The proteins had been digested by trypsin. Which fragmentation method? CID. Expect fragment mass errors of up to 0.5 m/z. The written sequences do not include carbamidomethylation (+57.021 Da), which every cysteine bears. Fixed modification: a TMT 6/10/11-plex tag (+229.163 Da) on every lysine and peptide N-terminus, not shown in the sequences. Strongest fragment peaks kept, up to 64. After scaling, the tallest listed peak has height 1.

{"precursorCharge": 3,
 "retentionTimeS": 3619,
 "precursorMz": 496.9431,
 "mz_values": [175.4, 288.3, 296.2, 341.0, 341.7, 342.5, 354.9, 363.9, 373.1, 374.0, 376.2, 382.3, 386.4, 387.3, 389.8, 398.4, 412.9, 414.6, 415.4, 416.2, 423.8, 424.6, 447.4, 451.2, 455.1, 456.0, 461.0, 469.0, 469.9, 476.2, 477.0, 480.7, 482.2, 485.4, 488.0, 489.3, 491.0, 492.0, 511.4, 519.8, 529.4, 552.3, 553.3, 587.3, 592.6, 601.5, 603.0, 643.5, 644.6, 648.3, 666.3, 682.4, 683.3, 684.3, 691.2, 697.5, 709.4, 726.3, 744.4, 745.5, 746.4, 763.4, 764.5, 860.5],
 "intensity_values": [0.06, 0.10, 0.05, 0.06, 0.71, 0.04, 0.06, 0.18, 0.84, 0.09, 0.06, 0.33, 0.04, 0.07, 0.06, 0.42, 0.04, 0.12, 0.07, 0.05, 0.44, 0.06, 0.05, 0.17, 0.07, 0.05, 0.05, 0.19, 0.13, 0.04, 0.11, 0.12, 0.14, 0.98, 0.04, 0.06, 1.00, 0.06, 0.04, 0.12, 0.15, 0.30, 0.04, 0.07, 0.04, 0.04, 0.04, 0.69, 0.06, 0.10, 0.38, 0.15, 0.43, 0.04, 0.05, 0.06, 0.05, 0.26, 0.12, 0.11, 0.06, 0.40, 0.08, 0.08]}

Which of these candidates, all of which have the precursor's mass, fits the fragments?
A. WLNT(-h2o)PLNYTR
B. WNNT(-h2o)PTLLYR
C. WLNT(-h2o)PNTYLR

Option: C; peptide: WLNT(-h2o)PNTYLR. Totals of matched b and y ions: 11 for A, 5 for B and 13 for C.

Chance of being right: 0.90
Explained peaks: y2 at 288.3, b4(2+) at 363.9, y6(2+) at 382.3, y7(2+) at 423.8, y3 at 451.2, y8(2+) at 480.7, p-18(3+) at 491.0, b7(2+) at 519.8, b2 at 529.4, y4 at 552.3, y4 isotope at 553.3, b3 at 643.5, b3 isotope at 644.6, y5-18 at 648.3, y5 at 666.3, b4 at 726.3, y6 at 763.4, y6 isotope at 764.5